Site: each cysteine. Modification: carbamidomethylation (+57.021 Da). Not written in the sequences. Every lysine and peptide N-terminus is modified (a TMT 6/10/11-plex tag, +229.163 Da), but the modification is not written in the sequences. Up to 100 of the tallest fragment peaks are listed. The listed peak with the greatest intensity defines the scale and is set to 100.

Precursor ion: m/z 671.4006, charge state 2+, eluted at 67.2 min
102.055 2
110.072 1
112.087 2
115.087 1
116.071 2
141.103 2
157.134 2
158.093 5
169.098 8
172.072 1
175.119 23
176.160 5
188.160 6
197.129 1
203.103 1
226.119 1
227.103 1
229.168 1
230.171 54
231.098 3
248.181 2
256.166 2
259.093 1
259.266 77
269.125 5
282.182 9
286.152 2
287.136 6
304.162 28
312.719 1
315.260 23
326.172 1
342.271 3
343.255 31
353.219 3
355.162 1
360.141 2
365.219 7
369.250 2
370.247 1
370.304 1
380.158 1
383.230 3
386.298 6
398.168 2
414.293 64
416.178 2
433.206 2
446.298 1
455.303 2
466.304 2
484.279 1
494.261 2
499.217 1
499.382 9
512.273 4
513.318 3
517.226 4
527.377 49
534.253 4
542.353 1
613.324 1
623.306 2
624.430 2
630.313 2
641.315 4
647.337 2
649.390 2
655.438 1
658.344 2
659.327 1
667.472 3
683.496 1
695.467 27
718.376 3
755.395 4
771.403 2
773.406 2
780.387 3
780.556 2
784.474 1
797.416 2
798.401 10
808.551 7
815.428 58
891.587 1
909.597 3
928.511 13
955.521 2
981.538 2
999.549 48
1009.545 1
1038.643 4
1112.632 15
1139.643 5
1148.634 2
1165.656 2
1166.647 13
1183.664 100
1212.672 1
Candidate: IAIPALTEER (confidence 0.99)
Mods: only the fixed ones; Molecular formula: C57[13C]4H105N14[15N]O18; Share of listed intensity explained: 64%; From protein: Ribosome-recycling factor (frr, P81101); Position in protein: 100-109; Taxon: Bacillus subtilis; Residues the ladder does not order: none
Fragment assignments: {"175.119": "y1", "304.162": "y2", "433.206": "y3", "534.253": "y4", "647.337": "y5", "718.376": "y6", "815.428": "y7", "928.511": "y8", "999.549": "y9", "343.255": "b1", "414.293": "b2", "527.377": "b3", "624.430": "b4", "695.467": "b5", "808.551": "b6", "909.597": "b7", "1038.643": "b8", "158.093": "y1-17", "286.152": "y2-18", "287.136": "y2-17", "416.178": "y3-17", "517.226": "y4-17", "630.313": "y5-17", "797.416": "y7-18", "798.401": "y7-17", "981.538": "y9-18", "891.587": "b7-18", "315.260": "a1", "386.298": "a2", "499.382": "a3", "667.472": "a5", "780.556": "a6", "141.103": "internal PA-28", "169.098": "internal PA", "203.103": "internal TE-28", "231.098": "internal TE", "259.093": "internal EE", "282.182": "internal AIP", "353.219": "internal AIPA", "360.141": "internal TEE", "383.230": "internal PALT", "512.273": "internal PALTE", "641.315": "internal PALTEE", "102.055": "Imm-E", "112.087": "Imm-R-17", "230.171": "tag ion"}

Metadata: Material from Bacillus subtilis PY79 was analysed. Sample details: strain: PY79; material: mature spores; extract: high pH reversed-phase peptide fraction; fraction: 4. The digesting enzyme was trypsin. For these measurements the instrument was Orbitrap Fusion.